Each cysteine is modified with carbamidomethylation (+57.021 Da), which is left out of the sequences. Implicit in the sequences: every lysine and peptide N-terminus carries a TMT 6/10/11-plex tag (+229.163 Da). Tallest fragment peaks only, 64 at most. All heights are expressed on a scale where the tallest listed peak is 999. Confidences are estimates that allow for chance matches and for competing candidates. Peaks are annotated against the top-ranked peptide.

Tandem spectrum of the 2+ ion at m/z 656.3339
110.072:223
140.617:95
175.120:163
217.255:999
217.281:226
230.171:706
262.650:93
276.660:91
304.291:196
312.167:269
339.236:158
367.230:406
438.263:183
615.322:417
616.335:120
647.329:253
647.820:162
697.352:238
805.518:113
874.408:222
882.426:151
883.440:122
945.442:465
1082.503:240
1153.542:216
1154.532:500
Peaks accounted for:
- y1, 175.120
- y6, 615.322
- y9, 874.408
- y10, 945.442
- b1, 367.230
- b2, 438.263
- b5, 697.352
- b7, 882.426
- y3-NH3, 312.167
- a1, 339.236
- prec-H2O 2+, 647.329
- prec-NH3 2+, 647.820
- imm H, 110.072
- tag ion, 230.171
Sequences that fit:
#1 HAGSDNATGPR | 98%
Intensity explained: 57% | Bond coverage: 5 of 10 | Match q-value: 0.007 | Precursor neutral mass: 1310.653 Da | Stretches of unproven order: G3-D5, N6-A7, T8-P10

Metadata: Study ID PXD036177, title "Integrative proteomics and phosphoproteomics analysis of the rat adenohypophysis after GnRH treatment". The sample is from Rattus norvegicus. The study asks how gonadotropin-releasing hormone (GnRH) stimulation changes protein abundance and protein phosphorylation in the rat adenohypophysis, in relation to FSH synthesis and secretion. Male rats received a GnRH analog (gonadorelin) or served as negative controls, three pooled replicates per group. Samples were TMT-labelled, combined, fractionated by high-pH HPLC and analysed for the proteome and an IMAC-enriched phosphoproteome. Sample conditions: material: adenohypophysis; multiplexed conditions: negative control and GnRH (gonadorelin) treated. For digestion, trypsin was used. Fragmentation: HCD; instrument: Q Exactive HF.